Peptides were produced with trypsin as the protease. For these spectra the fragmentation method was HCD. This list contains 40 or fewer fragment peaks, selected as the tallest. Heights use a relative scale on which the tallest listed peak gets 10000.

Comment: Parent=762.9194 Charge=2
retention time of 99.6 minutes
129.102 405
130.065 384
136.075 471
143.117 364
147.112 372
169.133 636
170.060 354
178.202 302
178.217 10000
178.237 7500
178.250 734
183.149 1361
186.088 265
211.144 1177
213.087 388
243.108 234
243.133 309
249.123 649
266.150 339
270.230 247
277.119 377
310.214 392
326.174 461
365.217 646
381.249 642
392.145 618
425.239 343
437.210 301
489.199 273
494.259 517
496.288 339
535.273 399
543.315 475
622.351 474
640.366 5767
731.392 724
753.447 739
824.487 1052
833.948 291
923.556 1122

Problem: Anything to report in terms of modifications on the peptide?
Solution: No reportable modification.

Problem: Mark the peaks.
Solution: y1-H2O at 129.102 | y1 at 147.112 | a2 at 249.123 | int(PPA) at 266.150 | b2 at 277.119 | int(PIV) at 310.214 | int(DPI) at 326.174 | int(PPAV) at 365.217 | int(PIVA) at 381.249 | b3 at 392.145 | int(DPIV) at 425.239 | b4 at 489.199 | int(PPAVE) at 494.259 | y5 at 543.315 | y6-H2O at 622.351 | y6 at 640.366 | y7 at 753.447 | y8 at 824.487 | y9 at 923.556

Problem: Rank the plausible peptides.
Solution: FEDPIVALPPAVEK
Estimated probability: 99%

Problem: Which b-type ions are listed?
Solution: b2, b3 and b4.

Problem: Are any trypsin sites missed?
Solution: No missed sites.